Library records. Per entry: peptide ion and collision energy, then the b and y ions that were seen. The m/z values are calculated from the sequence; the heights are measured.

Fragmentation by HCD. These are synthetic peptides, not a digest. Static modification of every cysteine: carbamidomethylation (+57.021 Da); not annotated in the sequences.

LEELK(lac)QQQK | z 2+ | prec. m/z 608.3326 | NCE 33
147.113;29 y1
243.134;94 b2
275.171;13 y2
366.206;6 y5²⁺
372.177;43 b3
403.230;19 y3
422.748;8 y6²⁺
485.261;4 b4
531.289;36 y4
551.791;17 y8²⁺
685.377;4 b5
731.405;94 y5
813.435;2 b6
844.489;80 y6
973.531;100 y7
1102.574;31 y8

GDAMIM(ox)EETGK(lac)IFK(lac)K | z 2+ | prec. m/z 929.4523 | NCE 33
147.113;20 y1
173.056;4 b2
244.093;100 b3
347.229;51 y2
375.133;35 b4
488.217;9 b5
494.297;67 y3
607.381;35 y4
635.253;3 b6
685.847;4 y10²⁺
742.389;3 y11²⁺
807.497;12 y5
843.428;7 y13²⁺
864.519;31 y6
893.338;2 b8
965.567;50 y7
1094.609;33 y8
1223.652;44 y9
1364.607;2 b12
1370.687;49 y10
1483.771;10 y11

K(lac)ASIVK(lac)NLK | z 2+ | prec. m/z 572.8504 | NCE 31
147.113;21 y1
260.197;5 y2
272.160;58 b2
337.216;1 y5²⁺
359.193;34 b3
374.240;33 y3
472.277;7 b4
499.798;1 b8²⁺
574.356;41 y4
673.424;41 y5
771.461;2 b6
786.508;25 y6
873.540;100 y7
944.578;42 y8